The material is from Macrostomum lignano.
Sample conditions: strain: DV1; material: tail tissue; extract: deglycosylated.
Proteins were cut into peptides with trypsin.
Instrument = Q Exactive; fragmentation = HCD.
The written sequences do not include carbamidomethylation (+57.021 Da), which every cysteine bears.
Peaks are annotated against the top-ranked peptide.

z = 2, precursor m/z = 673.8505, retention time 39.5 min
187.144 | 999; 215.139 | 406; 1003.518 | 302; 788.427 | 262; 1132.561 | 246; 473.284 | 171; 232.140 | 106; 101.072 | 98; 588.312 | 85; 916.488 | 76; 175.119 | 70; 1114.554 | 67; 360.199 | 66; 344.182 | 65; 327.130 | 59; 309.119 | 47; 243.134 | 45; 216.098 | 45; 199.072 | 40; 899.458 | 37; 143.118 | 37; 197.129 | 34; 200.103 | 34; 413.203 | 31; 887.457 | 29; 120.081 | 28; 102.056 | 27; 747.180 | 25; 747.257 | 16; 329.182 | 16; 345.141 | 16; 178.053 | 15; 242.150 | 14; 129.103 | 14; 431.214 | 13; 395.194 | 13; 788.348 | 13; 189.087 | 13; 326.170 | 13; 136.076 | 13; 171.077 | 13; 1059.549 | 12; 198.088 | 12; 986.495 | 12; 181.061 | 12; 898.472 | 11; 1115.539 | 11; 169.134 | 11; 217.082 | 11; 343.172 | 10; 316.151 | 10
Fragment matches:
- y1 +R, 175.119
- y2 +G, 232.140
- y3 +Q, 360.199
- y4 +L, 473.284
- y5 +D, 588.312
- y7 +LS, 788.427
- y8 +Q, 916.488
- y9 +S, 1003.518
- y10 +E, 1132.561
- b2 +TL, 215.139
- b3 +E, 344.182
- b4 +S, 431.214
- y3-NH3, 343.172
- y8-H2O, 898.472
- y8-NH3, 899.458
- y9-NH3, 986.495
- y10-H2O, 1114.554
- b2-H2O, 197.129
- b3-H2O, 326.170
- b4-H2O, 413.203
- a2, 187.144
- int ES-CO, 189.087
- int SQ-H2O, 198.088
- int ES-H2O, 199.072
- int SQ, 216.098
- int ES, 217.082
- int QL, 242.150
- int LE, 243.134
- int LSD, 316.151
- int ESQ-H2O, 327.130
- int SQL, 329.182
- int ESQ, 345.141
- Imm-Q, 101.072
- Imm-E, 102.056
ID: TLESQLSDLQGR, confident, 99%
Molecular formula: C55H95N17O22
Calculated monoisotopic mass: 1345.6838 Da
Explained intensity: 91%
Bonds covered: 9 of 11
Observed mass: 1345.686 Da
Order taken from the database: T1-L2, L6-S7